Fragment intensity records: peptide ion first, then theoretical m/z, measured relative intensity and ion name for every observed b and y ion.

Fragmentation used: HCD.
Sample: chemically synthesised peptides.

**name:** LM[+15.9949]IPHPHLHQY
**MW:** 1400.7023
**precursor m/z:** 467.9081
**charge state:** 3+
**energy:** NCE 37
[182.081, 48%] <y(1)>
[261.127, 68%] <b(2)>
[310.140, 21%] <y(2)>
[374.211, 9%] <b(3)>
[397.701, 8%] <y(6) 2+>
[421.721, 4%] <b(7) 2+>
[447.199, 46%] <y(3)>
[466.230, 10%] <y(7) 2+>
[514.757, 13%] <y(8) 2+>
[560.283, 16%] <y(4)>
[608.323, 3%] <b(5)>
[697.342, 17%] <y(5)>
[794.394, 100%] <y(6)>
[842.434, 11%] <b(7)>
[931.453, 6%] <y(7)>
[1028.506, 18%] <y(8)>

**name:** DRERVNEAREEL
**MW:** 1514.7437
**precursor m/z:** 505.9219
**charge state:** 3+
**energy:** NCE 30
[132.102, 100%] <y(1)>
[279.143, 60%] <b(4) 2+>
[450.220, 80%] <b(7) 2+>
[558.294, 40%] <y(9) 2+>
[617.325, 80%] <y(5)>
[622.815, 100%] <y(10) 2+>
[628.311, 40%] <b(10) 2+>
[746.368, 40%] <y(6)>

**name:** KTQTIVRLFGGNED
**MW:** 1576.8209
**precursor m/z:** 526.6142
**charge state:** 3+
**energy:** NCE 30
[134.045, 48%] <y(1)>
[230.150, 4%] <b(2)>
[263.087, 3%] <y(2)>
[358.208, 2%] <b(3)>
[414.259, 15%] <b(7) 2+>
[459.256, 8%] <b(4)>
[470.801, 8%] <b(8) 2+>
[544.335, 25%] <b(9) 2+>
[572.340, 8%] <b(5)>
[572.846, 26%] <b(10) 2+>
[601.356, 33%] <b(11) 2+>
[658.378, 100%] <b(12) 2+>
[671.409, 2%] <b(6)>
[722.899, 47%] <b(13) 2+>
[940.594, 1%] <b(8)>

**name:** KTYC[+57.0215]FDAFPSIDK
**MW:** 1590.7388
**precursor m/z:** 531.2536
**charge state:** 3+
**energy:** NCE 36
[147.113, 12%] <y(1)>
[230.150, 3%] <b(2)>
[262.140, 34%] <y(2)>
[280.158, 33%] <y(5) 2+>
[375.224, 17%] <y(3)>
[393.213, 4%] <b(3)>
[462.256, 30%] <y(4)>
[553.244, 18%] <b(4)>
[559.309, 100%] <y(5)>
[700.312, 8%] <b(5)>
[706.377, 12%] <y(6)>
[777.414, 6%] <y(7)>
[815.339, 22%] <b(6)>
[886.376, 20%] <b(7)>
[892.441, 3%] <y(8)>
[1033.445, 2%] <b(8)>

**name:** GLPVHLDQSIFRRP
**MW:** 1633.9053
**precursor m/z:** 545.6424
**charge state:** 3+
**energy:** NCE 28
[171.113, 9%] <b(2)>
[268.166, 6%] <b(3)>
[452.262, 12%] <y(7) 2+>
[509.775, 6%] <y(8) 2+>
[566.317, 21%] <y(9) 2+>
[634.847, 58%] <y(10) 2+>
[684.381, 18%] <y(11) 2+>
[732.907, 100%] <y(12) 2+>

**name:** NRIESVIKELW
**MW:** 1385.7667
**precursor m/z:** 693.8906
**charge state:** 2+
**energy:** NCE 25
[205.097, 12%] <y(1)>
[271.151, 2%] <b(2)>
[318.181, 12%] <y(2)>
[384.235, 1%] <b(3)>
[447.224, 4%] <y(3)>
[470.782, 2%] <b(8) 2+>
[513.278, 6%] <b(4)>
[535.304, 61%] <b(9) 2+>
[575.319, 12%] <y(4)>
[591.846, 100%] <b(10) 2+>
[600.310, 2%] <b(5)>
[688.403, 4%] <y(5)>
[699.378, 16%] <b(6)>
[812.462, 42%] <b(7)>
[874.503, 2%] <y(7)>
[940.557, 16%] <b(8)>
[1069.600, 11%] <b(9)>
[1182.684, 2%] <b(10)>

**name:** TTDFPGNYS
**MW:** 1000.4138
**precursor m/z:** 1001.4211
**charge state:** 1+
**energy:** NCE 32
[203.103, 10%] <b(2)>
[318.130, 40%] <b(3)>
[383.156, 4%] <y(3)>
[440.178, 4%] <y(4)>
[465.198, 5%] <b(4)>
[537.230, 100%] <y(5)>
[619.272, 2%] <b(6)>
[684.299, 10%] <y(6)>
[733.315, 1%] <b(7)>
[896.378, 2%] <b(8)>